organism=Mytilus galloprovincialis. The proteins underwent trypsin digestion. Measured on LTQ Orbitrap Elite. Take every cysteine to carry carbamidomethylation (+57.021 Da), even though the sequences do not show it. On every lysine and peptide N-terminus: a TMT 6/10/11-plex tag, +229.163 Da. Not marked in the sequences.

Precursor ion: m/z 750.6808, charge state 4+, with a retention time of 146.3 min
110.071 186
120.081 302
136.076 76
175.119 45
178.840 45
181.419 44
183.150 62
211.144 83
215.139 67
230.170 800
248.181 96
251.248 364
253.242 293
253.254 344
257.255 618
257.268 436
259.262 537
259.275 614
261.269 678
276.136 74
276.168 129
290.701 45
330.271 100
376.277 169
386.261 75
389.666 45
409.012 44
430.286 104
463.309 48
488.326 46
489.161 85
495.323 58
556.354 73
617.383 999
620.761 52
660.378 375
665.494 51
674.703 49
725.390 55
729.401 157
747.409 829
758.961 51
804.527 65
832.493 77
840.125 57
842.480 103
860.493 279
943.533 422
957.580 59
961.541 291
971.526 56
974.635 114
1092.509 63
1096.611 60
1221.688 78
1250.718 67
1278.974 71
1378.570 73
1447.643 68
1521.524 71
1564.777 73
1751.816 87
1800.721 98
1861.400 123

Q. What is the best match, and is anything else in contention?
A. SITESLTLFQDDPLVHKPGSK
Posterior probability: 0.99

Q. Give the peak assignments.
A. imm H (110.07) | imm F (120.08) | whole tag (230.17) | y1 (376.28) | b2 (430.29) | y2 (463.31) | y6++ (556.35) | y4 (617.38) | b4 (660.38) | b5-H2O (729.40) | b5 (747.41) | PLVHK internal (804.53) | a6 (832.49) | b6-H2O (842.48) | b6 (860.49) | b7-H2O (943.53) | b7 (961.54) | y5 (974.64) | b9 (1221.69)

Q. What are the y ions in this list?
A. y1, y2, y4, y5 and y6.